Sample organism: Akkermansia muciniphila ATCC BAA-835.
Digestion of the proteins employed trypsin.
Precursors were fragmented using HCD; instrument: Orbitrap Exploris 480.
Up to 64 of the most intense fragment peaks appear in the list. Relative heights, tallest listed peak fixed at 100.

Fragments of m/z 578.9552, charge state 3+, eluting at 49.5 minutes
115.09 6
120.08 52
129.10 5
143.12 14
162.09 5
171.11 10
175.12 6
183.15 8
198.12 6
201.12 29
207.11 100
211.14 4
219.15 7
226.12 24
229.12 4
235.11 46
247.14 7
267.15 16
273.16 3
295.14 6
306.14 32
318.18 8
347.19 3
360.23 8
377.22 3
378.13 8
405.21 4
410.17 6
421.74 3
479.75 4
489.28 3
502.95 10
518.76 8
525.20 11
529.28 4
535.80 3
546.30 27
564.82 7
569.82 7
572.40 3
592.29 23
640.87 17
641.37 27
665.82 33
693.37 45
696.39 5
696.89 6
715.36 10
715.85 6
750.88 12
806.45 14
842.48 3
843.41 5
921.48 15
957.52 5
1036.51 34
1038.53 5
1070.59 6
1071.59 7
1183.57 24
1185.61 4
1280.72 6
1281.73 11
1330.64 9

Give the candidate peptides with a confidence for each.
SFAVFFDDIFGEGKR
Probability: 99%
Lower-ranked matches: none

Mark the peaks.
120.08  immonium F
143.12  int(AV-28)
171.11  int(AV)
175.12  y1
201.12  int(DI-28)
207.11  a2
219.15  int(VF-28)
229.12  int(DI)
235.11  b2
247.14  int(VF)
267.15  int(FF-28)
295.14  int(FF)
306.14  b3
318.18  int(FAV)
347.19  y6^2
360.23  y3
377.22  a4
378.13  int(FDD)
405.21  b4
410.17  int(FFD)
489.28  y4
518.76  y9^2
525.20  int(FFDD)
546.30  y5
592.29  y10^2
665.82  y11^2
693.37  y6
715.36  y12^2
750.88  y13^2
806.45  y7
921.48  y8
1036.51  y9
1183.57  y10
1330.64  y11

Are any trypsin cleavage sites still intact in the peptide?
Missed after K14; count 1.

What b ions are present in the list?
b2, b3 and b4.

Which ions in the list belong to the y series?
y1, y3, y4, y5, y6, y7, y8, y9, y10, y11, y12 and y13.